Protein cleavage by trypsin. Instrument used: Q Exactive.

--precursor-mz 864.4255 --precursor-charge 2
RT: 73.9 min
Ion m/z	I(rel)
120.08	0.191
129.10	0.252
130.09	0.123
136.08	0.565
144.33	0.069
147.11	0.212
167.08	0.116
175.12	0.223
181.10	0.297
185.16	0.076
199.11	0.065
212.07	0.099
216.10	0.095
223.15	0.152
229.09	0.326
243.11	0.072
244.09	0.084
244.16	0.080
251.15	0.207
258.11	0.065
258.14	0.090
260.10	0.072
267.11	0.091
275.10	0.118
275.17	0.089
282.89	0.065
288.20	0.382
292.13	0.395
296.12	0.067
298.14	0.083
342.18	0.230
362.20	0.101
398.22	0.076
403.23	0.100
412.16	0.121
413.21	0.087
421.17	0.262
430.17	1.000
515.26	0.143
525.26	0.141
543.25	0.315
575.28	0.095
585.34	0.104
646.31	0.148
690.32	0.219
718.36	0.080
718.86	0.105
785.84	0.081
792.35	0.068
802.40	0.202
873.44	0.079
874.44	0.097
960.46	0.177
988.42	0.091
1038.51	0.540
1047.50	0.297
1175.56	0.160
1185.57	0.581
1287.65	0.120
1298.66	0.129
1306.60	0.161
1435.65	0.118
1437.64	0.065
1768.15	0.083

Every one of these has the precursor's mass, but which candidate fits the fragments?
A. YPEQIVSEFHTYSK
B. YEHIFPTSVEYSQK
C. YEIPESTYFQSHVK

B (YEHIFPTSVEYSQK). For the b and y ions, the match counts are 1 for A, 11 for B and 2 for C.

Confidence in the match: 0.90
Identified fragments:
120.08: immonium F
129.10: y1-H2O
130.09: y1-NH3
136.08: immonium Y
147.11: y1
181.10: internal-PT-H2O
199.11: internal-PT
216.10: internal-SQ
223.15: internal-HI-CO
251.15: internal-HI
258.14: y2-NH3
267.11: internal-EH
275.10: b2-H2O
275.17: y2
362.20: y3
398.22: internal-HIF
412.16: b3-H2O
430.17: b3
515.26: a4
525.26: y4
543.25: b4
690.32: b5
718.36: y12++
718.86: y12++ isotope
1038.51: y9
1185.57: y10
1298.66: y11
1435.65: b12-H2O